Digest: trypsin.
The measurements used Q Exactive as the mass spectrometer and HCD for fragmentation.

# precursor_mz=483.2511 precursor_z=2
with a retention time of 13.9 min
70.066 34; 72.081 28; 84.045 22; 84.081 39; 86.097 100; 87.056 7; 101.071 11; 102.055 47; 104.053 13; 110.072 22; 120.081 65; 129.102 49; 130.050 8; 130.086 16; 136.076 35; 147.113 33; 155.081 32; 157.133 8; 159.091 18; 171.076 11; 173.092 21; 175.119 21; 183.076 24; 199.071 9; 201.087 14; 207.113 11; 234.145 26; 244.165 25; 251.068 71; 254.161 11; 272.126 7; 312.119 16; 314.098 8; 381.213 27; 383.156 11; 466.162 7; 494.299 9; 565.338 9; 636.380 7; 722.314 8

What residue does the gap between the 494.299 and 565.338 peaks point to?
The gap comes to 71.039. The residue that fits is alanine (A), residue mass 71.037.

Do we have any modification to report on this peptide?
No, nothing to report.

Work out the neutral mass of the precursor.
(m/z − 1.00728) × 2 = 964.488 Da.

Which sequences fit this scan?
EAEAAIFSK - 0.99

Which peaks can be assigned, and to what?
{"y1": 147.11, "y2": 234.15, "y3": 381.21, "y4": 494.30, "y5": 565.34, "b2": 201.09, "y1-H2O": 129.10, "y1-NH3": 130.09, "b2-H2O": 183.08, "b3-H2O": 312.12, "b4-H2O": 383.16, "a1": 102.06, "a2": 173.09, "int. AEA": 272.13, "E-H2O immonium": 84.05, "K-NH3 immonium": 84.08, "L/I immonium": 86.10, "F immonium": 120.08}

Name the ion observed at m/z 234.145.
m/z: 234.145 | Ion: y2 | Description: the last 2 residues (SK), charge 1+

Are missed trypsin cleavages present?
No missed sites.

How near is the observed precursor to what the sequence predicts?
The computed m/z is 483.2506; the error is therefore +1.1 ppm.